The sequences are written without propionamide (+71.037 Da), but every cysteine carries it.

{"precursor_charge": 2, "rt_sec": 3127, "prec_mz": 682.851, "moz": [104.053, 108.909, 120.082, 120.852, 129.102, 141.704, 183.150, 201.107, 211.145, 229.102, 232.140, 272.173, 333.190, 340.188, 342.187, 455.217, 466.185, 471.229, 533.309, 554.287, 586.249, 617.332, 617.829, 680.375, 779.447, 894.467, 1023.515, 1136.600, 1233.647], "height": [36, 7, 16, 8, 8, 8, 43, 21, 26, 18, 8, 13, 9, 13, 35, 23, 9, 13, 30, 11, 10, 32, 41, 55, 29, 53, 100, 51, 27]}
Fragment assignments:
| m/z | ion |
|---|---|
| 104.053 | immonium M |
| 120.082 | immonium F |
| 183.150 | internal PI-CO |
| 201.107 | a2 |
| 211.145 | internal PI |
| 229.102 | b2 |
| 232.140 | y2 |
| 333.190 | y3 |
| 340.188 | internal PIE |
| 342.187 | b3 |
| 455.217 | internal PIED |
| 471.229 | b4 |
| 533.309 | y5 |
| 554.287 | internal PIEDV |
| 586.249 | b5 |
| 617.332 | y11(2+) |
| 617.829 | y11(2+) M+1 |
| 680.375 | y6 |
| 779.447 | y7 |
| 894.467 | y8 |
| 1023.515 | y9 |
| 1136.600 | y10 |
| 1233.647 | y11 |
Call: MPIEDVFSITGR
Reliability: very high, 99%
PTMs: none | Formula: C60H97N15O19S | Calculated mass: 1363.6806 Da | Share of listed intensity explained: 93% | Backbone bonds with an ion: 9 of 11 | Precursor neutral mass: 1363.687 Da | Cleavage: one end was not made by the enzyme | Order taken from the database: S8-I9, G11-R12

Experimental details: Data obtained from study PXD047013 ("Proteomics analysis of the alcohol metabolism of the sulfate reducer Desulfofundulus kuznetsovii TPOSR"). Organism: Desulfofundulus sp. TPOSR. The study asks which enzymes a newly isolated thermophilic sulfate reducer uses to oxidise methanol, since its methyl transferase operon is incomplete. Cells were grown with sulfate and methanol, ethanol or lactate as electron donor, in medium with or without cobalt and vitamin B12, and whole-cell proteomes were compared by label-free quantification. Sample details: strain: TPOSR (DSM 110707); genome: GCF_011393055.1; material: cells; treatment: lactate (20 mM) as electron donor; time: mid-exponential phase. Proteolysis was carried out with trypsin. Fragmentation: HCD; instrument: Orbitrap Exploris 480.